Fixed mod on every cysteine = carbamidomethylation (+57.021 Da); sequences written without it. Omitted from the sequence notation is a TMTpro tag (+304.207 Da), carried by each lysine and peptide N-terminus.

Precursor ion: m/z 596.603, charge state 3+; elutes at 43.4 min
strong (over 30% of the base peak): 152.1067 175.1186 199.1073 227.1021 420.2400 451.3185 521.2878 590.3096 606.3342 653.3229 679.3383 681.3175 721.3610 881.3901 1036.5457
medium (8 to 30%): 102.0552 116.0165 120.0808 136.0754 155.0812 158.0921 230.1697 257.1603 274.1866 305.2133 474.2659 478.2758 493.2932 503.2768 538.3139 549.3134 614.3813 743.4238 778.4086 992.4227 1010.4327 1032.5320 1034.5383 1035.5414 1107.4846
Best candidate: DTCPECDGAGFVR (prob. 99%)
Modifications: only the fixed ones
Elemental formula: C67[13C]7H115N19[15N]2O26S2
Calculated mass: 1786.7939 Da
Intensity explained: 65%
Cleavages seen: 11 of 12
Observed mass: 1786.787 Da
Residues the ladder does not order: G10-F11
Assigned peaks: 606.3342 y6 | 175.1186 y1 | 681.3175 b3 | 420.2400 b1 | 881.3901 y8 | 521.2878 b2 | 227.1021 internal PE | 653.3229 a3 | 199.1073 internal PE-CO | 721.3610 y7 | 478.2758 y4 | 305.2133 intact tag | 102.0552 imm. E | 1010.4327 y9 | 1107.4846 y10 | 503.2768 b2-H2O | 120.0808 imm. F | 274.1866 y2 | 992.4227 y9-H2O | 158.0921 y1-NH3 | 257.1603 y2-NH3 | 493.2932 a2 | 549.3134 y5

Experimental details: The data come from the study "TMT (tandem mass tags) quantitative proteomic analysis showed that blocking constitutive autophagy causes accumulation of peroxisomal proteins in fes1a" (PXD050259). Sample from Arabidopsis thaliana. Experimental condition: material: seedlings; medium: MS solid medium. Cleavage enzyme: trypsin. Instrument: Q Exactive HF; fragmentation: HCD.